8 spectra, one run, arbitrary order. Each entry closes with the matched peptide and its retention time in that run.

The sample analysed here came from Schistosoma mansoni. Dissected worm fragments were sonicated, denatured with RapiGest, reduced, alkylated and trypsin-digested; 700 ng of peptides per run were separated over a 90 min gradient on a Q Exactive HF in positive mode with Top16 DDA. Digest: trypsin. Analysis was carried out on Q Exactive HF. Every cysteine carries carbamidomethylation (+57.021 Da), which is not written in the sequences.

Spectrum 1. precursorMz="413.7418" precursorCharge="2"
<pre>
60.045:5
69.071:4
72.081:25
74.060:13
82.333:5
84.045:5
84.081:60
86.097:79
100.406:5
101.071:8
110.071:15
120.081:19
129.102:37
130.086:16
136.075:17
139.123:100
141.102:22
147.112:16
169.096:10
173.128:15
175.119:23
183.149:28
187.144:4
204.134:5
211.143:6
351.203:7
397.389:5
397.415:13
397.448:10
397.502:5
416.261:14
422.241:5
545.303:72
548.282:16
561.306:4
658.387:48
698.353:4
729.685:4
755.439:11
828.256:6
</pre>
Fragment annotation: 175.119 -> y1; 416.261 -> y3; 545.303 -> y4; 658.387 -> y5; 755.439 -> y6; 169.096 -> b2; 141.102 -> a2; 84.045 -> imm. E-H2O; 86.097 -> imm. L/I; 101.071 -> imm. Q
Best candidate: APIEQIR
P(correct): 99%
Elution time: 28.2 minutes

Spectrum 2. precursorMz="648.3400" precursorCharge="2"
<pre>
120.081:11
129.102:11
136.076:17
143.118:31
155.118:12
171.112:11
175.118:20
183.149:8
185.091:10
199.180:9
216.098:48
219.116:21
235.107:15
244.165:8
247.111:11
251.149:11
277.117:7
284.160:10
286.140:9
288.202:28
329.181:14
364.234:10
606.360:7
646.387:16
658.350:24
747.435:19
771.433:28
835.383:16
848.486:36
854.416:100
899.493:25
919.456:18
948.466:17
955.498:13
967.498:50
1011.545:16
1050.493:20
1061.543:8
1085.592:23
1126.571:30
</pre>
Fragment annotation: 175.118 -> y1; 288.202 -> y2; 854.416 -> y7; 967.498 -> y8; 216.098 -> b2; 329.181 -> b3; 136.076 -> imm. Y
Best candidate: TNLIGTYNMIR
P(correct): 99%
Another precursor seems to contribute: LPSVQLTGPDLR, charge 2, m/z 648.37; its peaks: 658.350 -> y6; 771.433 -> y7; 899.493 -> y8; 1085.592 -> y10
Elution time: 54.4 minutes

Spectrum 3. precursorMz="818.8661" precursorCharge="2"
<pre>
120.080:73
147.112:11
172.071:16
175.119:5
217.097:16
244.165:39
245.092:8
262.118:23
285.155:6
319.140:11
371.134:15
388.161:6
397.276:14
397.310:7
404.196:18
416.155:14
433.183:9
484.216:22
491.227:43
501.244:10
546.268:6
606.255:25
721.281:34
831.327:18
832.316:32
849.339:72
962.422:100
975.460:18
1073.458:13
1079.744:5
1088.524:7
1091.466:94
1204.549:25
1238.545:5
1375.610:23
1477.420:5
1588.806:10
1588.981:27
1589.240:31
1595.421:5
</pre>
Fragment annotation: 147.112 -> y1; 244.165 -> y2; 404.196 -> y3; 491.227 -> y4; 606.255 -> y5; 721.281 -> y6; 849.339 -> y7; 962.422 -> y8; 1091.466 -> y9; 1204.549 -> y10; 1375.610 -> y12; 262.118 -> b2; 319.140 -> b3; 433.183 -> b4; 546.268 -> b5; 831.327 -> y7-H2O; 832.316 -> y7-NH3; 1073.458 -> y9-H2O; 245.092 -> b2-NH3; 416.155 -> b4-NH3; 172.071 -> int. NG; 285.155 -> int. GNL; 120.080 -> imm. F
Best candidate: FNGNLEIQDDSCPK
P(correct): 99%
Elution time: 41.5 minutes

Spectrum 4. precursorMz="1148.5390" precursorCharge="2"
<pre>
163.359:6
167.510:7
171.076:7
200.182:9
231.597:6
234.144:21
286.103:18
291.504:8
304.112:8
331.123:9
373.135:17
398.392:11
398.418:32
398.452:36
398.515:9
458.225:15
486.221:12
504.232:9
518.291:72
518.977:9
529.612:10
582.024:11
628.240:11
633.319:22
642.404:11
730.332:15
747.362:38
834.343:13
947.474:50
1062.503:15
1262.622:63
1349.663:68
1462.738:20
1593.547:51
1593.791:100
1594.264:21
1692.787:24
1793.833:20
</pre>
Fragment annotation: 234.144 -> y2; 518.291 -> y5; 633.319 -> y6; 747.362 -> y7; 947.474 -> y9; 1062.503 -> y10; 1262.622 -> y12; 1349.663 -> y13; 1462.738 -> y14; 304.112 -> b3; 504.232 -> b5; 834.343 -> b8; 730.332 -> y7-NH3; 171.076 -> b2-H2O; 286.103 -> b3-H2O; 373.135 -> b4-H2O; 486.221 -> b5-H2O; 331.123 -> int. TND
Best candidate: TSDSLTNDLSLSDSLNDGNISK
P(correct): 99%
Elution time: 60.6 minutes

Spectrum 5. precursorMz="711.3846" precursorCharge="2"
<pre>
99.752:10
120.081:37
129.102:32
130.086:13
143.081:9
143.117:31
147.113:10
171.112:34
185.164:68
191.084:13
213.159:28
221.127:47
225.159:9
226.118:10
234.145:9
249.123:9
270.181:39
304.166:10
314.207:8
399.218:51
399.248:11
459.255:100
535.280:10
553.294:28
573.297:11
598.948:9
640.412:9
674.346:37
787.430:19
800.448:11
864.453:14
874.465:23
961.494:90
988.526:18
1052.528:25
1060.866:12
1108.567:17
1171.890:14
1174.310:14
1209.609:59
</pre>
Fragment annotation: 147.113 -> y1; 234.145 -> y2; 459.255 -> y4; 573.297 -> y5; 674.346 -> y6; 787.430 -> y7; 874.465 -> y8; 961.494 -> y9; 1108.567 -> y10; 1209.609 -> y11; 213.159 -> b2; 314.207 -> b3; 129.102 -> y1-H2O; 130.086 -> y1-NH3; 185.164 -> a2; 221.127 -> int. TF-CO; 226.118 -> int. PQ; 249.123 -> int. TF; 120.081 -> imm. F
Best candidate: LVTFSSLTNPQSK
P(correct): 99%
Elution time: 51.5 minutes

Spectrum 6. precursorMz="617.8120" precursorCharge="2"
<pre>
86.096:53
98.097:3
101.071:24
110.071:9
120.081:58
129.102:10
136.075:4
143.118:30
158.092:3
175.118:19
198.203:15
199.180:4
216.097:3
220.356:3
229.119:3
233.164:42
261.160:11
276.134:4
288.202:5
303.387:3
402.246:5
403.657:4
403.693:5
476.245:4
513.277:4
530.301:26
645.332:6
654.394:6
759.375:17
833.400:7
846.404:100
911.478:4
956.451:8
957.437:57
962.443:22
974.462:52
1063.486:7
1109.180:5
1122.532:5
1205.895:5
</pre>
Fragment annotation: 175.118 -> y1; 288.202 -> y2; 402.246 -> y3; 530.301 -> y4; 645.332 -> y5; 759.375 -> y6; 846.404 -> y7; 974.462 -> y8; 261.160 -> b2; 476.245 -> b4; 158.092 -> y1-NH3; 513.277 -> y4-NH3; 956.451 -> y8-H2O; 957.437 -> y8-NH3; 233.164 -> a2; 216.097 -> int. QS; 276.134 -> int. FQ; 86.096 -> imm. L/I; 101.071 -> imm. Q; 120.081 -> imm. F
Best candidate: LFQSNDQNLR
P(correct): 99%
Elution time: 34.2 minutes

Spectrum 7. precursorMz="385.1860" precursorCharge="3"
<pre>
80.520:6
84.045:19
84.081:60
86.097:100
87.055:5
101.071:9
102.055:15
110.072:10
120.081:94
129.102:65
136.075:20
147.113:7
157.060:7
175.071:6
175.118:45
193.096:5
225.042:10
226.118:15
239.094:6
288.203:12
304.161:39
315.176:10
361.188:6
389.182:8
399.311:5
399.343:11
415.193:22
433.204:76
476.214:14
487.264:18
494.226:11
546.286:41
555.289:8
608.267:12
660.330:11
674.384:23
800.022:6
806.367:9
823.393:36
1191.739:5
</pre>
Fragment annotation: 175.118 -> y1; 304.161 -> y2; 433.204 -> y3; 546.286 -> y4; 660.330 -> y5; 823.393 -> y6; 494.226 -> b4; 608.267 -> b5; 415.193 -> y3-H2O; 806.367 -> y6-NH3; 476.214 -> b4-H2O; 175.071 -> a2; 84.045 -> imm. E-H2O; 84.081 -> imm. K-NH3; 86.097 -> imm. L/I; 87.055 -> imm. N; 102.055 -> imm. E; 136.075 -> imm. Y
Best candidate: SDKYNIEER
P(correct): 99%
Elution time: 23.2 minutes

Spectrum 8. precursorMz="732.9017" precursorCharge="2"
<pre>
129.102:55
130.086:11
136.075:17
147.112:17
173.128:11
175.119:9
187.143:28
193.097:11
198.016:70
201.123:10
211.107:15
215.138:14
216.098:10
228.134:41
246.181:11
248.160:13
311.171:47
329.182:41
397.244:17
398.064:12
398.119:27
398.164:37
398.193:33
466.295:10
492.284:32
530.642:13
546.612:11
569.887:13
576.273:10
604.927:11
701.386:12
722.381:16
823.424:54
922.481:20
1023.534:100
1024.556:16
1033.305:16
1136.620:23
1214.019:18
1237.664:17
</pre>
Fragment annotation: 147.112 -> y1; 248.160 -> y2; 492.284 -> y4; 722.381 -> y6; 823.424 -> y7; 922.481 -> y8; 1023.534 -> y9; 1136.620 -> y10; 1237.664 -> y11; 228.134 -> b2; 329.182 -> b3; 129.102 -> y1-H2O; 130.086 -> y1-NH3; 211.107 -> b2-NH3; 311.171 -> b3-H2O; 173.128 -> int. TV-CO; 187.143 -> int. TL-CO; 201.123 -> int. TV; 215.138 -> int. TL; 216.098 -> int. NT
Best candidate: LNTLTVTTEMITK
P(correct): 98%
Elution time: 56.0 minutes